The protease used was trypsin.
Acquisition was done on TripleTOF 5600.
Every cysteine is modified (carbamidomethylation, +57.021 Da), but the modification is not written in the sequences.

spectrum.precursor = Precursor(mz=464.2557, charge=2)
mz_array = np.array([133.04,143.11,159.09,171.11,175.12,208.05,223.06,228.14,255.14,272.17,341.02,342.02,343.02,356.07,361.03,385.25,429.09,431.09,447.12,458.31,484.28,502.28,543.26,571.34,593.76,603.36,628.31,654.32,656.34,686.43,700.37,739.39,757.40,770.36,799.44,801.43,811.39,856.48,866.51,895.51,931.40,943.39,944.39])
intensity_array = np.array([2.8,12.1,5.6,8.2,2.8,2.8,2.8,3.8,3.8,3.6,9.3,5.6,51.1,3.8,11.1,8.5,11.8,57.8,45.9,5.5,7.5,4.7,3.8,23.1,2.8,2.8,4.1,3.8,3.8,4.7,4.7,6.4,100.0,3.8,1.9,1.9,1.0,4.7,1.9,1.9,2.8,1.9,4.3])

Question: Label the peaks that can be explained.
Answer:
* 272.17 = y2 +PR
* 385.25 = y3 +L
* 571.34 = y4 +W
* 700.37 = y5 +E
* 757.40 = y6 +G
* 856.48 = y7 +V
* 171.11 = b2 +AV
* 228.14 = b3 +G
* 543.26 = b5 +EW
* 656.34 = b6 +L
* 255.14 = y2-NH3
* 739.39 = y6-H2O
* 159.09 = Imm-W

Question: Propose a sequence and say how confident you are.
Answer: AVGEWLPR
ID confidence: 0.99